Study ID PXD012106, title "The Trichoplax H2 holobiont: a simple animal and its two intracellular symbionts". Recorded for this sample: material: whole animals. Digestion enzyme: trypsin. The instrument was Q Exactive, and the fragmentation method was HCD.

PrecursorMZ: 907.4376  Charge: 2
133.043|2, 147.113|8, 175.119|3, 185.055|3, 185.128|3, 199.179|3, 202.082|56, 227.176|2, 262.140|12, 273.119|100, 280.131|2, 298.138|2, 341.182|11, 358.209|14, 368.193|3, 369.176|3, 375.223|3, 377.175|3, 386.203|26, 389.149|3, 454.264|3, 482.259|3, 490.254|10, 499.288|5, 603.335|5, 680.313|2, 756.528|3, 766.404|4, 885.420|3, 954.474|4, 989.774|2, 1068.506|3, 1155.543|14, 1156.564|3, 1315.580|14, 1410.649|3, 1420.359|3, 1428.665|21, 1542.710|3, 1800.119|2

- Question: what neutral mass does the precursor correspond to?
  Evaluating 2 × (m/z − 1.00728) gives 1812.861 Da.

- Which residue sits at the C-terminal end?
  Lysine (K).

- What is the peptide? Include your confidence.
  SNAILC(+57.02)SNTSYLDIDK
Confidence: 99%

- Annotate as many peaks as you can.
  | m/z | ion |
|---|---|
| 133.04 | immonium C(cam) |
| 147.11 | y1 |
| 185.06 | b2-NH3 |
| 185.13 | AI internal |
| 199.18 | IL-CO internal |
| 202.08 | b2 |
| 227.18 | IL internal |
| 262.14 | y2 |
| 273.12 | b3 |
| 358.21 | a4 |
| 368.19 | b4-H2O |
| 369.18 | b4-NH3 |
| 375.22 | y3 |
| 386.20 | b4 |
| 482.26 | b5-NH3 |
| 490.25 | y4 |
| 499.29 | b5 |
| 603.34 | y5 |
| 766.40 | y6 |
| 954.47 | y8 |
| 1155.54 | y10 |
| 1315.58 | y11 |
| 1410.65 | y12-H2O |
| 1428.67 | y12 |

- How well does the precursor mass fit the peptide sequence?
  Against the calculated m/z of 907.4355, the error is +2.4 ppm.

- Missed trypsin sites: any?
  Count: 0.